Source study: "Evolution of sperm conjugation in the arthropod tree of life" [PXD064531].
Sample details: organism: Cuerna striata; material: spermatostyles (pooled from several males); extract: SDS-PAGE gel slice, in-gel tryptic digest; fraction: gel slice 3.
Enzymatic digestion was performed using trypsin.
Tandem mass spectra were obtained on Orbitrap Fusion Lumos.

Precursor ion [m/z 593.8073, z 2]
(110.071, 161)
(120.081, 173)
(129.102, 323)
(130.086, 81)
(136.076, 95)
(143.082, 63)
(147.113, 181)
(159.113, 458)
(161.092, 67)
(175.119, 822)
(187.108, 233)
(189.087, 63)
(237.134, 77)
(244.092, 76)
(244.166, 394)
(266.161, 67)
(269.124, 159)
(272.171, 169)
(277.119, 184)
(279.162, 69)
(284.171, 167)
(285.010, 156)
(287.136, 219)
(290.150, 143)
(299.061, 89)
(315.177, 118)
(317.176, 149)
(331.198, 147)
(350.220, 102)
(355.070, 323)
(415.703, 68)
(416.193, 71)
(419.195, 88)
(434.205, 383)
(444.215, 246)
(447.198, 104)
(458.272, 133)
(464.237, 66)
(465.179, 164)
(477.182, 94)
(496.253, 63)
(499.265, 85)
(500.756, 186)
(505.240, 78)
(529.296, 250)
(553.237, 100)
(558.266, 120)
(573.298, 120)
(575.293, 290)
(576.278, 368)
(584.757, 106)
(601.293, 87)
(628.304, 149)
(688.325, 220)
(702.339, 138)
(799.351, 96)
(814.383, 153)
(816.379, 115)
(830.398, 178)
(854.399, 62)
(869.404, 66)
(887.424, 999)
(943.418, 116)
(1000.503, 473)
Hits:
#1 SVIGGATHESTK, near certain
Monoisotopic mass: 1185.5990 Da | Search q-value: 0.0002 | Protein: 4-hydroxy-2-oxoglutarate aldolase (g.16023, A0A1B6FGY6) | Residues the ladder does not order: S1-V2, G5-A6, E9-T11
Assigned peaks:
mz,ion
110.071,immonium H
129.102,y1-H2O
130.086,y1-NH3
147.113,y1
159.113,a2
187.108,b2
287.136,internal-GGAT
415.703,y8(2+)
444.215,y9(2+)
464.237,y4
500.756,y10(2+)
601.293,y5
702.339,y6
830.398,y8
869.404,y9-H2O
887.424,y9
1000.503,y10
Likely interfering peptide: QKDQC[Carbamidomethyl]SSEQDDSVPR/3 at m/z 593.59, with y1 175.119, y2 272.171, y4 458.272, y5 573.298, y6 688.325, y7 816.379